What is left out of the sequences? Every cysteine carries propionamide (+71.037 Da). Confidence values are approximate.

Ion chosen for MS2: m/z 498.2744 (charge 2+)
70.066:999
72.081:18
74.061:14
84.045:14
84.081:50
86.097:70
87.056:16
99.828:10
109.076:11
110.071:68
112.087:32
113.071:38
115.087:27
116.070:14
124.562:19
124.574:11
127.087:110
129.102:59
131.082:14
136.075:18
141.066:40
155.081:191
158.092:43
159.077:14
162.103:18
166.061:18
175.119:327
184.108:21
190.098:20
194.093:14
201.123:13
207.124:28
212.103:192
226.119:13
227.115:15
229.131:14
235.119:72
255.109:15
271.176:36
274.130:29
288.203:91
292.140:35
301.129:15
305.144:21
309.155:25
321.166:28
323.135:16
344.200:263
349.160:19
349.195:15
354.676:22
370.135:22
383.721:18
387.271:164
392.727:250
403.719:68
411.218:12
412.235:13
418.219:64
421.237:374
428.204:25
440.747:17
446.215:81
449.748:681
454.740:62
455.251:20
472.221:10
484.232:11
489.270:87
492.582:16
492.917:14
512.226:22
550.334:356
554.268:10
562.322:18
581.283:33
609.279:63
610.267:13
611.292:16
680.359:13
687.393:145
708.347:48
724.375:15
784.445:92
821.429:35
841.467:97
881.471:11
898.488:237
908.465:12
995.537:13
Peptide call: PGGPHYVLR, very high, 99%
Modifications: none; Chemical formula: C46H70N14O11; Precursor error: -0.6 ppm; Explained intensity: 85%; Cleavages seen: 8 of 8
Matched peaks: Imm-P = 70.066 | Imm-V = 72.081 | Imm-L/I = 86.097 | Imm-H = 110.071 | Imm-R-NH3 = 112.087 | a2 = 127.087 | Imm-Y = 136.075 | b2 = 155.081 | y1-NH3 = 158.092 | y1 = 175.119 | a3 = 184.108 | b3-H2O = 194.093 | PH-CO internal = 207.124 | b3 = 212.103 | PH internal = 235.119 | y2-NH3 = 271.176 | y2 = 288.203 | GPH internal = 292.140 | HY internal = 301.129 | b6++ = 305.144 | b4 = 309.155 | y5++ = 344.200 | GGPH internal = 349.160 | b7++ = 354.676 | y3 = 387.271 | y6++ = 392.727 | b8++ = 411.218 | a5 = 418.219 | y7++ = 421.237 | b5-H2O = 428.204 | b5 = 446.215 | y8++ = 449.748 | parent-H2O++ = 489.270 | y4 = 550.334 | a6 = 581.283 | b6 = 609.279 | y5 = 687.393 | b7 = 708.347 | y6 = 784.445 | b8 = 821.429 | y7 = 841.467 | y8 = 898.488 | parent = 995.537

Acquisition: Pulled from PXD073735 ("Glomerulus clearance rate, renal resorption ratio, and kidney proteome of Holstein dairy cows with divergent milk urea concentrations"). Organism: Bos taurus. The sample: strain: German Holstein; material: kidney cortex and medulla; medium: total mixed ration, 15% crude protein. The digestion used trypsin. Measurements were performed with Q Exactive HF as the instrument.